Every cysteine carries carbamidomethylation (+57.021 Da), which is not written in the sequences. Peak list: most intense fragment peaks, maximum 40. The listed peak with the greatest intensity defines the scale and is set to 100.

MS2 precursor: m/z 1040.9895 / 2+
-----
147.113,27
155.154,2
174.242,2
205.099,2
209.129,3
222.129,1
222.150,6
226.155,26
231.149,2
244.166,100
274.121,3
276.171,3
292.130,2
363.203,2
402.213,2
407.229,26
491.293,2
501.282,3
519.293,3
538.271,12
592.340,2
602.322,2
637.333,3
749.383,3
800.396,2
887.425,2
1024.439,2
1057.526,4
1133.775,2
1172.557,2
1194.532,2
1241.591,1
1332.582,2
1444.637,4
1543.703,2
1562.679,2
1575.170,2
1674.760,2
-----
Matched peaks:
147.113,y1
205.099,internal-FG
226.155,y2-H2O
244.166,y2
276.171,b2
292.130,internal-FGS
402.213,b4-H2O
407.229,y3
491.293,a5
501.282,b5-H2O
519.293,b5
538.271,y4
602.322,b6-H2O
637.333,y5
749.383,b7
800.396,y6
887.425,y7
1024.439,b9
1057.526,y9
1172.557,y10
1194.532,b11
1332.582,y11
1444.637,b13
1543.703,b14
1562.679,y13
1674.760,b15
Call: KFGSVTECDVASYVMYPK (prob. 99%)
PTMs: only the fixed ones
Chemical formula: C93H141N21O29S2
Explained intensity: 90%
Backbone bonds with an ion: 12 of 17
From protein: Pyruvate carboxylase (SMACR_05967, A0A8S8ZUM7)
Location: 967-984
Taxon: Sordaria macrospora

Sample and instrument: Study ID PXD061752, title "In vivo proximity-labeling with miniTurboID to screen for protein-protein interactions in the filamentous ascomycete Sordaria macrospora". The origin of the sample is Sordaria macrospora. Experimental condition: material: mycelium, biotin affinity-enriched proteins; medium: Biomalt maize medium. The peptides result from digestion with trypsin. Instrument used: Q Exactive HF. Fragments with a clear isotope pattern were recalculated as singly charged ions.